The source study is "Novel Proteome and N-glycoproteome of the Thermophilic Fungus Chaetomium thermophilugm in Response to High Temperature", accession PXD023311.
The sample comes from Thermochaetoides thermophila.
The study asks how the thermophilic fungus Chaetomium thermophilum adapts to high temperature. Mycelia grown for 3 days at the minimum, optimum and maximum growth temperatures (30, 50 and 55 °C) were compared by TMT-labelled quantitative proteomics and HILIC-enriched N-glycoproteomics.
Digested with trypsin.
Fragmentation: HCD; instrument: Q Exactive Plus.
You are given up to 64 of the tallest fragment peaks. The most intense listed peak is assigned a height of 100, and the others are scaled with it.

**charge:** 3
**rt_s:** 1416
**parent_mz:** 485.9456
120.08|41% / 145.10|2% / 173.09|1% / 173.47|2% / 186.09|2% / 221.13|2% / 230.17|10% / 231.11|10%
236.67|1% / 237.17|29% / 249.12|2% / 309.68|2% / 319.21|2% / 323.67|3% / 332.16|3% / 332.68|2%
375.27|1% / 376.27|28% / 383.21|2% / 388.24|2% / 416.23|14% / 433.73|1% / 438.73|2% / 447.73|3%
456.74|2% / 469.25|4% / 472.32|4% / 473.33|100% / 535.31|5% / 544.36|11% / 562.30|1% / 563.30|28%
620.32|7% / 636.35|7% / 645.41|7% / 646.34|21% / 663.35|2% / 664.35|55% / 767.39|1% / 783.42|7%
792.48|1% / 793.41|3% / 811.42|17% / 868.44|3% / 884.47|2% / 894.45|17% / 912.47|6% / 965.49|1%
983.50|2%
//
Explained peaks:
- 376.27: y1 +K[TMT6plex]
- 473.33: y2 +P
- 237.17: y2^2
- 544.36: y3 +A
- 645.41: y4 +T
- 792.48: y5 +F
- 416.23: b2 +[TMT6plex]-GE
- 563.30: b3 +F
- 664.35: b4 +T
- 811.42: b5 +F
- 912.47: b6 +T
- 983.50: b7 +A
- 646.34: b4-H2O
- 793.41: b5-H2O
- 894.45: b6-H2O
- 965.49: b7-H2O
- 388.24: a2
- 535.31: a3
- 636.35: a4
- 783.42: a5
- 884.47: a6
- 145.10: internal-TA-CO
- 173.09: internal-TA
- 221.13: internal-FT-CO
- 231.11: internal-FT-H2O
- 249.12: internal-FT
- 120.08: imm. F
- 230.17: whole tag
Leading candidate: [TMT6plex]-GEFTFTAPK[TMT6plex] [near certain]
Intensity explained: 89% | Cleavages seen: 7 of 8 | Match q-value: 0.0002 | From protein: NDT80 domain-containing protein (CTHT_0065380, G0SG81) | Residues: 394-402 | Organism: Chaetomium thermophilum